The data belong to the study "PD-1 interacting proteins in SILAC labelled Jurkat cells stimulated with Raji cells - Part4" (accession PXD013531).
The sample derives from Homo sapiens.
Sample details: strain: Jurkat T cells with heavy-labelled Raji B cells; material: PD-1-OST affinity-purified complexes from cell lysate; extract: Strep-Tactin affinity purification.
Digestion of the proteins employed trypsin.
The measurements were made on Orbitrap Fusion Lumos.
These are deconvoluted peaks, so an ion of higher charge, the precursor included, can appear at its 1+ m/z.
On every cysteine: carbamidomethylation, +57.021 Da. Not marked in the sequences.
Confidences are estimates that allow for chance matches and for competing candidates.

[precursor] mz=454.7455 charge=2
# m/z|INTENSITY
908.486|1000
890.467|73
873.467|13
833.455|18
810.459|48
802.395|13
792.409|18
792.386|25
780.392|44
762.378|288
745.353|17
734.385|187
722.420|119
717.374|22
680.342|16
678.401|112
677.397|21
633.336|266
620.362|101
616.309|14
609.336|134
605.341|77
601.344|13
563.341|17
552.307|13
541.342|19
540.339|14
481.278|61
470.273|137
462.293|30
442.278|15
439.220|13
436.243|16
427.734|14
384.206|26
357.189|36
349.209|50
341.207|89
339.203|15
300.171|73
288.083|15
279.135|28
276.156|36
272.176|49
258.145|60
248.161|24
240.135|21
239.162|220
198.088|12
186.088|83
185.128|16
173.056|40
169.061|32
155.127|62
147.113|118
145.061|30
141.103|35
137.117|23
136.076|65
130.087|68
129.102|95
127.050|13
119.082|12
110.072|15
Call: RAELYEK (95%)
Modifications: none
Molecular formula: C40H65N11O13
Calculated monoisotopic mass: 907.4763 Da
Intensity explained: 56%
Bond coverage: 4 of 6
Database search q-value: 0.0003
From protein: Tetratricopeptide repeat protein 1 (TTC1, Q99614)
Species: Homo sapiens
Observed mass: 907.476 Da
Order not fixed by the main ion series: R1-E3
Labelled peaks: 129.10 is y(1)-H2O | 130.09 is y(1)-NH3 | 136.08 is immonium Y | 147.11 is y(1) | 258.15 is y(2)-H2O | 276.16 is y(2) | 357.19 is b(3) | 439.22 is y(3) | 442.28 is a(4) | 470.27 is b(4) | 552.31 is y(4) | 605.34 is a(5) | 616.31 is b(5)-NH3 | 633.34 is b(5) | 734.39 is a(6) | 745.35 is b(6)-NH3 | 762.38 is b(6) | 908.49 is parent